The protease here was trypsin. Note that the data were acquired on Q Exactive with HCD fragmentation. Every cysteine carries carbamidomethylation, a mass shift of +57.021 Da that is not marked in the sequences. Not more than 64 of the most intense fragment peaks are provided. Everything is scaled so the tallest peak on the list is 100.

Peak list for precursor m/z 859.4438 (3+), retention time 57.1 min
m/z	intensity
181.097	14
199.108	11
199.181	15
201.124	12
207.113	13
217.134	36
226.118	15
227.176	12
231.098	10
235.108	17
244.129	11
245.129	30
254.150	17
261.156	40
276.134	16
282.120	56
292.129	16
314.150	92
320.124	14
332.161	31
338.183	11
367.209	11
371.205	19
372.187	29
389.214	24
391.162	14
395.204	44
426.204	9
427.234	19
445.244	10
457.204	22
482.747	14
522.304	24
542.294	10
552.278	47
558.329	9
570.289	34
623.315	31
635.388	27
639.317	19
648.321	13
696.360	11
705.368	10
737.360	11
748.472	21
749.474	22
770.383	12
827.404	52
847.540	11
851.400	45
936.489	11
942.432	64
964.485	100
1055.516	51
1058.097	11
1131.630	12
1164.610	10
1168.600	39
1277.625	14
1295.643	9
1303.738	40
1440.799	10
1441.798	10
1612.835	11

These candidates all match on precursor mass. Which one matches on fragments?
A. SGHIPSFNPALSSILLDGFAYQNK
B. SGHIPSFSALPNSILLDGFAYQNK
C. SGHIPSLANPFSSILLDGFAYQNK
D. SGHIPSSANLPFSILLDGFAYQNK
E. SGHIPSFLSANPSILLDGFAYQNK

(D)
Matched b and y ions per candidate: 13 for A, 13 for B, 13 for C, 19 for D and 13 for E.

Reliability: near certain, 99%
Peak assignments: int. IL-CO (199.181), int. SI (201.124), int. PF-CO (217.134), int. IL (227.176), y2-NH3 (244.129), int. PF (245.129), y2 (261.156), int. GFA (276.134), b3 (282.120), int. YQ (292.129), int. PFS-H2O (314.150), int. DGF (320.124), int. PFS (332.161), a4 (367.209), y3-H2O (371.205), y3-NH3 (372.187), y3 (389.214), int. DGFA (391.162), b4 (395.204), b9++ (426.204), int. LPFS (445.244), int. PSSAN (457.204), b10++ (482.747), y4 (552.278), int. PFSIL (558.329), int. PSSANL (570.289), y5 (623.315), b13-H2O++ (639.317), b13++ (648.321), b8 (737.360), y6 (770.383), y7 (827.404), b9 (851.400), a10 (936.489), y8 (942.432), b10 (964.485), y9 (1055.516), y10 (1168.600), b13-H2O (1277.625), b13 (1295.643), y14 (1612.835)
Probable co-eluting peptide: YADDYDFQTDSDCEVILALYR/3 at m/z 858.05, with b2 (235.108), y2 (338.183), y4 (522.304), y5 (635.388), y6 (748.472), y7 (847.540)